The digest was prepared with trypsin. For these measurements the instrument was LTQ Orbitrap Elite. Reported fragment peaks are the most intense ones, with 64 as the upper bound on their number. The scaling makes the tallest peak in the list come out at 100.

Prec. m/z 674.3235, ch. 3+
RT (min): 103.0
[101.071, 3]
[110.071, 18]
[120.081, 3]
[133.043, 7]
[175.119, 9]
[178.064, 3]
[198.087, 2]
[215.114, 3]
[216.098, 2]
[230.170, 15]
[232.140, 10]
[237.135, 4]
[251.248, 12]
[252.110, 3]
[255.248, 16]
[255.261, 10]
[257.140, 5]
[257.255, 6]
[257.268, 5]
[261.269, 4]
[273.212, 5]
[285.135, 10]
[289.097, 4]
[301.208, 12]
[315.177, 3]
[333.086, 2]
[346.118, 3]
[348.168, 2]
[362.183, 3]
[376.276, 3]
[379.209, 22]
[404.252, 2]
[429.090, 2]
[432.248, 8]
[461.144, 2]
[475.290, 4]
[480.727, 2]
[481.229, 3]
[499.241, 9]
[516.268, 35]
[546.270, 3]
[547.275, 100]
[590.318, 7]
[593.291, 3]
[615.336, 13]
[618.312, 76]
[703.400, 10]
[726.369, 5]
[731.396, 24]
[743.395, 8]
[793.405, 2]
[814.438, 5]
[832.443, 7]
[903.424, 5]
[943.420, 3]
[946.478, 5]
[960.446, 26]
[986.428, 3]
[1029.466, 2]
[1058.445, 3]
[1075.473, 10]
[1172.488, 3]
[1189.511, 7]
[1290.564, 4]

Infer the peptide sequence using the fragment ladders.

Precursor m/z 674.3235, charge 3+, neutral mass 2019.949 Da.

We read the y series from the C-terminus, starting from water plus a proton (19.018):
y1 175.119: +156.101 = R
y2 232.140: +57.021 = G
y3 379.209: +147.069 = F
y4 516.268: +137.059 = H
y5 615.336: +99.068 = V
y6 743.395: +128.059 = Q
y7 903.424: +160.029 = C(+57.02)
y8 960.446: +57.022 = G
y9 1075.473: +115.027 = possibly D
y10 1189.511: +114.038 = N
y11 1290.564: +101.053 = T
Delta mass, final y ion to intact peptide (MH+): 730.39 = an unread stretch

b-ion ladder, read starting at the N-terminus, from a single proton (1.007):
b1 301.208: +300.201 = A with the terminal +229.16
b2 432.248: +131.040 = M
b3 547.275: +115.027 = D
b4 618.312: +71.037 = A
b5 731.396: +113.084 = L/I
b6 832.443: +101.047 = T
b7 946.478: +114.035 = N

The steps fix (+229.16)-AMDALTN<gap 115.027>GC(+57.02)QVHFGR, where a mass stands for residues that they leave open. Any L could be I.

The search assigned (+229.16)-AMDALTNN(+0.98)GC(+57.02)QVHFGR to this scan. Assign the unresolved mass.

115.027: N(+0.98), 115.027 by calculation
Total: 2019.946 Da calculated, 2019.949 Da from the precursor.

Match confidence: secure
Ions assigned:
- Q immonium, 101.071
- H immonium, 110.071
- F immonium, 120.081
- C(cam) immonium, 133.043
- y1, 175.119
- int TN-18, 198.087
- y2-17, 215.114
- int TN, 216.098
- intact tag, 230.170
- y2, 232.140
- int VH, 237.135
- int HF-28, 257.140
- a1, 273.212
- int HF, 285.135
- int C(+57.02)Q, 289.097
- b1, 301.208
- int N(+0.98)GC(+57.02), 333.086
- int GC(+57.02)Q, 346.118
- y3-17, 362.183
- y3, 379.209
- a2, 404.252
- b2, 432.248
- int N(+0.98)GC(+57.02)Q, 461.144
- y8^2, 480.727
- y4-17, 499.241
- y4, 516.268
- b3, 547.275
- a4, 590.318
- y5, 615.336
- b4, 618.312
- a5, 703.400
- y6-17, 726.369
- b5, 731.396
- y6, 743.395
- b6-18, 814.438
- b6, 832.443
- y7, 903.424
- y8-17, 943.420
- b7, 946.478
- y8, 960.446
- y9-17, 1058.445
- y9, 1075.473
- y10-17, 1172.488
- y10, 1189.511
- y11, 1290.564